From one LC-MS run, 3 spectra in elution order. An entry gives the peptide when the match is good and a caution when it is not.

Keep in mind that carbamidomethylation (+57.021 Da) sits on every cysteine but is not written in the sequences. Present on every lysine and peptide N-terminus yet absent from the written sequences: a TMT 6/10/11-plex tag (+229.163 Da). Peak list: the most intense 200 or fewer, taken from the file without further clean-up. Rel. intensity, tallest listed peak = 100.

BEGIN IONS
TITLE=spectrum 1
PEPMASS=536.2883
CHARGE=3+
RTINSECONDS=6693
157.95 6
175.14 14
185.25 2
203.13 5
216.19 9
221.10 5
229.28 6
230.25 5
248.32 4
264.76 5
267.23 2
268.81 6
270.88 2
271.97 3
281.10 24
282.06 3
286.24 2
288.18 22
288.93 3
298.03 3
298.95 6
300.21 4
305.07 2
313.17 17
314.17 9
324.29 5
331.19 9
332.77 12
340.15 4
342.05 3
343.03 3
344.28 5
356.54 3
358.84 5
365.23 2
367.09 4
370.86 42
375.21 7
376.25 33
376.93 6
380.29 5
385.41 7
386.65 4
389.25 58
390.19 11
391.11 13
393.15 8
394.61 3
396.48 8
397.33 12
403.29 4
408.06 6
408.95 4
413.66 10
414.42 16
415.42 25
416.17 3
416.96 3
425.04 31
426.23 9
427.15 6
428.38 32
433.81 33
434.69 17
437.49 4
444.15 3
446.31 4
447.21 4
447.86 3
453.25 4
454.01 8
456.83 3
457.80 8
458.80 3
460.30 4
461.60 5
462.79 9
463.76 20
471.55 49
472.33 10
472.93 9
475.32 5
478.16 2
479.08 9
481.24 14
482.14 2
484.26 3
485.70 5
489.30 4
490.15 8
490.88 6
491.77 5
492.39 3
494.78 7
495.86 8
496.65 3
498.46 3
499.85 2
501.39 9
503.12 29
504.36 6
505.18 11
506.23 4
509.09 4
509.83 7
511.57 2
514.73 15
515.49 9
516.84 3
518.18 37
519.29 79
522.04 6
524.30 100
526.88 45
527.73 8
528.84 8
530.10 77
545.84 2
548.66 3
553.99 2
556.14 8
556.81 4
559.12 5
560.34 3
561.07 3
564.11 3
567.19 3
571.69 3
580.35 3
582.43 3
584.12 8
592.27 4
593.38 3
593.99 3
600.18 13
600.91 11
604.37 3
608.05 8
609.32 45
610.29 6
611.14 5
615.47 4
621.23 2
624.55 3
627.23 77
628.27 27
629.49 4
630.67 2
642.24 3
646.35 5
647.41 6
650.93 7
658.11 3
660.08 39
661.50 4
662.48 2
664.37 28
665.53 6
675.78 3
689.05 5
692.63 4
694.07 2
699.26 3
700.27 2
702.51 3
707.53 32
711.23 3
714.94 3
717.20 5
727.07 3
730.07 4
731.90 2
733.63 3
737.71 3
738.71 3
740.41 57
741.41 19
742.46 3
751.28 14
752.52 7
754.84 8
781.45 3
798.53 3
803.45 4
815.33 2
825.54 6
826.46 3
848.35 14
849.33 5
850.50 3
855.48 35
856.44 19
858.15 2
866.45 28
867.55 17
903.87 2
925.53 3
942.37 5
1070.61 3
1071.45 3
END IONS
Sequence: YYAIDSQFTLR isolated at M+1
How sure: confident
Lower-ranked matches: n/a
Mods: only the fixed ones | Protein match: Uncharacterized protein (PAPYR_7973, A0ABQ8UBK2) | Protein positions: 78-88 | Protein's organism: Paratrimastix pyriformis
Fragment matches: {"175.14": "y1 +R", "288.18": "y2 +L", "389.25": "y3 +T", "664.37": "y5 +QF", "332.77": "y5(2+)", "751.28": "y6 +S", "376.25": "y6(2+)", "866.45": "y7 +D", "433.81": "y7(2+)", "393.15": "b1 +Y", "627.23": "b3 +YA", "740.41": "b4 +I", "370.86": "b4(2+)", "855.48": "b5 +D", "428.38": "b5(2+)", "471.55": "b6(2+) +S", "1070.61": "b7 +Q", "660.08": "b9(2+) +FT", "519.29": "y4-17", "462.79": "b6-18(2+)", "526.88": "b7-18(2+)", "707.53": "b10-18(2+)", "609.32": "b8(2+) or b3-18", "530.10": "precursor-18(3+)", "390.19": "y3 isotope", "628.27": "b3 isotope", "665.53": "y5 isotope", "741.41": "b4 isotope", "856.44": "b5 isotope", "867.55": "y7 isotope"}

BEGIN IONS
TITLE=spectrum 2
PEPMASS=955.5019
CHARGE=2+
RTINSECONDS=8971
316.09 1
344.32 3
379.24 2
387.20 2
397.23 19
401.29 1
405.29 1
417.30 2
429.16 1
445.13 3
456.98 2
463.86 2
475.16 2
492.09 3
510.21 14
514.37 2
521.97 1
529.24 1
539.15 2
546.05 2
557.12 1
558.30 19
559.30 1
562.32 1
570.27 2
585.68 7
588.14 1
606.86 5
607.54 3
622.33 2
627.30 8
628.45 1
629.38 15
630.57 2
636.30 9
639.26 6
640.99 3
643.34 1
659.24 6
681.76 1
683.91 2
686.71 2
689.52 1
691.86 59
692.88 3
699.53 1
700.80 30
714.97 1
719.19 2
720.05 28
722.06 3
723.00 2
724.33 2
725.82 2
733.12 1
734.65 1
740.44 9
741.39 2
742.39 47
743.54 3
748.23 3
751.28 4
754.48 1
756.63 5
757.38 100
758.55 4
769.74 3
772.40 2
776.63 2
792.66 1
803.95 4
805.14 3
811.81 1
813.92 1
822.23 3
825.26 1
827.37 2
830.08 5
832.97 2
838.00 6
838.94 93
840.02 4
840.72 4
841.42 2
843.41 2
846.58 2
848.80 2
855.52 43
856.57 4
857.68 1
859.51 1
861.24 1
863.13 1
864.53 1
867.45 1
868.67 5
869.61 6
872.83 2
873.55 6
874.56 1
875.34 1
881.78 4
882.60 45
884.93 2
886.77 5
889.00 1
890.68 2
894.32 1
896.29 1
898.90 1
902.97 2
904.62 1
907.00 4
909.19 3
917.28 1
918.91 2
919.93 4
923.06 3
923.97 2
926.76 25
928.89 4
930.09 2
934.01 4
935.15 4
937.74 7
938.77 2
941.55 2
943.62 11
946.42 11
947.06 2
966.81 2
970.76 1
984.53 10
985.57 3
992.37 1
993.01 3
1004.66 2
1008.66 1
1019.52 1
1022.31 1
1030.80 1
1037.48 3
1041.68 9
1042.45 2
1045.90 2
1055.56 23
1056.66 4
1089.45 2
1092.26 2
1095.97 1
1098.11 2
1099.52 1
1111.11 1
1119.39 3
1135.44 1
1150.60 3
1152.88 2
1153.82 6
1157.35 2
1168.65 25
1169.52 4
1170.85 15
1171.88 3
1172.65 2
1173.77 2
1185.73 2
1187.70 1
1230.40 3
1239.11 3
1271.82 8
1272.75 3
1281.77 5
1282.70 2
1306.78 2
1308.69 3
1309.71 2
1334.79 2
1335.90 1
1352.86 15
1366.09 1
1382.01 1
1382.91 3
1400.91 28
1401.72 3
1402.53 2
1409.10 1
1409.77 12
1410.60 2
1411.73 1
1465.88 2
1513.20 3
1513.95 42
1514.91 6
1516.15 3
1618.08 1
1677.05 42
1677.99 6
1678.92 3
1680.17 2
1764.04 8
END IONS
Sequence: NTIAIIADETELYSQ
How sure: confident
Lower-ranked matches: n/a
Mods: only the fixed ones | Protein match: Pyruvate:ferredoxin oxidoreductase (PAPYR_12211, A0ABQ8U3W5) | Protein positions: 1151-1165 | Protein's organism: Paratrimastix pyriformis
Fragment matches: {"397.23": "y3 +YSQ", "510.21": "y4 +L", "639.26": "y5 +E", "740.44": "y6 +T", "869.61": "y7 +E", "984.53": "y8 +D", "1055.56": "y9 +A", "1168.65": "y10 +I", "1281.77": "y11 +I", "1352.86": "y12 +A", "344.32": "b1 +N", "558.30": "b3 +TI", "629.38": "b4 +A", "742.39": "b5 +I", "855.52": "b6 +I", "926.76": "b7 +A", "1041.68": "b8 +D", "1170.85": "b9 +E", "1271.82": "b10 +T", "1400.91": "b11 +E", "1513.95": "b12 +L", "1677.05": "b13 +Y", "1764.04": "b14 +S", "379.24": "y3-18", "622.33": "y5-17", "1037.48": "y9-18", "1150.60": "y10-18", "1152.88": "b9-18", "1153.82": "b9-17", "1382.91": "b11-18", "946.42": "precursor-18(2+)", "559.30": "b3 isotope", "630.57": "b4 isotope", "741.39": "y6 isotope", "743.54": "b5 isotope", "856.57": "b6 isotope", "985.57": "y8 isotope", "1056.66": "y9 isotope", "1169.52": "y10 isotope", "1171.88": "b9 isotope", "1272.75": "b10 isotope", "1282.70": "y11 isotope", "1401.72": "b11 isotope", "1514.91": "b12 isotope", "1677.99": "b13 isotope"}

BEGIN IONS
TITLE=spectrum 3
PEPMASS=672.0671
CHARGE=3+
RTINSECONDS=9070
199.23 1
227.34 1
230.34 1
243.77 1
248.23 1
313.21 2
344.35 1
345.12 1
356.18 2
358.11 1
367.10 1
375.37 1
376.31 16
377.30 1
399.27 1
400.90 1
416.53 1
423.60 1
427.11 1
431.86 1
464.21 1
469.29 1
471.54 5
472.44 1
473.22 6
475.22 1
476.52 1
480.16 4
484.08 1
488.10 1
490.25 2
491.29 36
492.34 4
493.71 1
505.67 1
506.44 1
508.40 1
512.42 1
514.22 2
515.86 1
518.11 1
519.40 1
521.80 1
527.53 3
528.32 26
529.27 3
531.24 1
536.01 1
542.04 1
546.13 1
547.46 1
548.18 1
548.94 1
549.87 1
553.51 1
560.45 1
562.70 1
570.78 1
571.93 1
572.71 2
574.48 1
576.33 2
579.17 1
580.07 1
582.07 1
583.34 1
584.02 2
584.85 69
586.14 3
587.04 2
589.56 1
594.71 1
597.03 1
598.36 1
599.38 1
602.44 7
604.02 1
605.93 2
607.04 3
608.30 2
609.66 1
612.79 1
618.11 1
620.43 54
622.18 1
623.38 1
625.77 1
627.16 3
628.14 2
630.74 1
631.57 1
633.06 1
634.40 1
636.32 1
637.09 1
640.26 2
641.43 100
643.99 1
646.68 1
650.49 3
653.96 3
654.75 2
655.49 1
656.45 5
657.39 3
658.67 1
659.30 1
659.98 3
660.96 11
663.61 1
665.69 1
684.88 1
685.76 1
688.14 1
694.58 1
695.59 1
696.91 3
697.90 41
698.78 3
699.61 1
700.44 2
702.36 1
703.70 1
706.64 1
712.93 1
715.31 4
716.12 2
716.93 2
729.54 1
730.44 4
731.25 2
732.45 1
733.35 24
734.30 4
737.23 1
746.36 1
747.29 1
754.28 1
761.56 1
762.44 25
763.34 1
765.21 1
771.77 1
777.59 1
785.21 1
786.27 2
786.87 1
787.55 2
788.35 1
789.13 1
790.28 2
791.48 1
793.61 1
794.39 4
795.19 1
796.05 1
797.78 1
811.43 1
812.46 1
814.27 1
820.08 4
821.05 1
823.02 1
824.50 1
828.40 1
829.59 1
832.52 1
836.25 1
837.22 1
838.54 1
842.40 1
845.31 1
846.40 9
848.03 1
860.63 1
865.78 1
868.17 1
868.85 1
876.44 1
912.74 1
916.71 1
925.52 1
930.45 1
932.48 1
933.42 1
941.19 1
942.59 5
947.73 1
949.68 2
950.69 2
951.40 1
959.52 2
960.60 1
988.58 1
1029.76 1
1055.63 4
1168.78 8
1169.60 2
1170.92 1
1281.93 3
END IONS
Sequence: IDQ(deam)INQILILEDK
How sure: tentative
Lower-ranked matches: IDQIN(deam)QILILEDK (doubtful); IDQINQ(deam)ILILEDK (doubtful)
The fragments leave the site open.
Protein match: COP9 signalosome complex subunit 2 (PAPYR_6561, A0ABQ8UHK6) | Protein positions: 559-571 | Protein's organism: Paratrimastix pyriformis
Fragment matches (first sequence): {"376.31": "y1 +K", "491.29": "y2 +D", "620.43": "y3 +E", "733.35": "y4 +L", "846.40": "y5 +I", "959.52": "y6 +L", "942.59": "b6", "1055.63": "b7 +I", "1168.78": "b8 +L", "584.85": "b8(2+)", "1281.93": "b9 +I", "641.43": "b9(2+)", "697.90": "b10(2+) +L", "762.44": "b11(2+) +E", "820.08": "b12(2+) +D", "602.44": "y3-18", "377.30": "y1 isotope", "492.34": "y2 isotope", "734.30": "y4 isotope", "960.60": "y6 isotope", "1169.60": "b8 isotope"}

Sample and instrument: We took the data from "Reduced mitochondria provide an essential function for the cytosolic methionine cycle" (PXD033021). Derived from Paratrimastix pyriformis. Recorded for this sample: material: cells; tmt channels: differential centrifugation subcellular fractions (LOPIT). Digest: trypsin. Instrument used: Orbitrap Fusion. Fragmentation used: CID. Fragments were measured at unit resolution, so match them within 0.5 m/z.